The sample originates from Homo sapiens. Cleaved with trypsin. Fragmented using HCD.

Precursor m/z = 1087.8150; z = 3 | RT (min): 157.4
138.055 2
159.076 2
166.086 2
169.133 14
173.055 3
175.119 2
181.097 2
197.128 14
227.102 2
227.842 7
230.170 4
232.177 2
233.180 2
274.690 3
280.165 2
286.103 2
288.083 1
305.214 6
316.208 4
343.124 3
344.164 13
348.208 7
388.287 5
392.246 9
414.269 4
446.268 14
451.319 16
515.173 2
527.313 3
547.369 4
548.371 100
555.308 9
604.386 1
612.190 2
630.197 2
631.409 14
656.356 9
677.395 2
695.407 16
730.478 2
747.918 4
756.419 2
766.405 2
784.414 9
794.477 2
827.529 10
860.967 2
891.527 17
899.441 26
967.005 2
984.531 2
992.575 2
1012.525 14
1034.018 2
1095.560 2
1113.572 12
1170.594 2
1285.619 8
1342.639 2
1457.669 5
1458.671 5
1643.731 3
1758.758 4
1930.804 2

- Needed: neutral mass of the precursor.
  The m/z less the proton mass (1.00728), all multiplied by 3, is 3260.423 Da.

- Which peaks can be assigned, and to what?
  451.32	y1
548.37	y2
274.69	y2++
695.41	y3
348.21	y3++
794.48	y4
891.53	y5
446.27	y5++
992.58	y6
392.25	b1
555.31	b2
656.36	b3
784.41	b4
899.44	b5
1012.53	b6
1113.57	b7
1170.59	b8
1285.62	b9
1342.64	b10
1457.67	b11
1643.73	b13
1758.76	b14
1930.80	b16
631.41	y3-CH4SO
677.40	y3-H2O
316.21	y3-CH4SO++
730.48	y4-CH4SO
827.53	y5-CH4SO
414.27	y5-CH4SO++
766.41	b4-H2O
1095.56	b7-H2O
527.31	a2
756.42	a4
984.53	a6
159.08	int(TG)
169.13	int(PV-CO)
173.06	int(GD)
197.13	int(PV)
288.08	int(DGD)
344.16	int(PVM[Oxidation])
305.21	tag ion
1458.67	b11 iso1

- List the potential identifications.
  [TMTpro]-SYTQDLTGDGDGEDGDGS[Phospho]DTPVM[Oxidation]PK[TMTpro] (confidence 0.95); or [TMTpro]-SYTQDLTGDGDGEDGDGSDT[Phospho]PVM[Oxidation]PK[TMTpro] (confidence 0.05)

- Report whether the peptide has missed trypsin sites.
  No missed cleavages.

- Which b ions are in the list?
  b1, b2, b3, b4, b5, b6, b7, b8, b9, b10, b11, b13, b14 and b16.